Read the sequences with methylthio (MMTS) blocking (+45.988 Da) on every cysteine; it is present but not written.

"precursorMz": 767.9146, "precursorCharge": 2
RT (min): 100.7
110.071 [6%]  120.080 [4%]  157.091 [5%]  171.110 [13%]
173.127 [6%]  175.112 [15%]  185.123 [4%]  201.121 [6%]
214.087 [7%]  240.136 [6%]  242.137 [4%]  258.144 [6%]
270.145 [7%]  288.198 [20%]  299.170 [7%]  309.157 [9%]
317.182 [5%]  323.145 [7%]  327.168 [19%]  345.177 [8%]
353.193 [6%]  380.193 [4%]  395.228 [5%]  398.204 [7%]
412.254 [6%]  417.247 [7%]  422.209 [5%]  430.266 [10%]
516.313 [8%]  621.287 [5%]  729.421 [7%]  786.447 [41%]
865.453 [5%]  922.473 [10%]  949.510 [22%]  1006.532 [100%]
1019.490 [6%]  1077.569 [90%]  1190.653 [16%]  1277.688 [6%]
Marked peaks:
mz,ion
1006.532,y9
1077.569,y10
786.447,y7
949.510,y8
327.168,b4-H2O
1190.653,y11
171.110,b2
516.313,y4
345.177,b4
729.421,y6
417.247,y3
1277.688,y12
240.136,b3-H2O
258.144,b3
201.121,int(SL)
173.127,int(SL-CO)
317.182,a4
What it could be:
- LGSSLAGYGNVVELR (high)
PTMs: none
Elemental formula: C67H111N19O22
Precursor error: -0.3 ppm
Share of listed intensity explained: 69%
Cleavages seen: 10 of 14
Measured neutral mass: 1533.815 Da
Stretches of unproven order: L1-G2, N10-V11, E13-R15

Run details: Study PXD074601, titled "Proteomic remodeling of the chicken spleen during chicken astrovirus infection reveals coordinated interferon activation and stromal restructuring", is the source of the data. The sample derives from Gallus gallus. Sample details: strain: specific-pathogen-free White Leghorn; material: spleen; time: 4 days post-infection. Proteins were cut into peptides with trypsin. Mass spectrometer used: Q Exactive.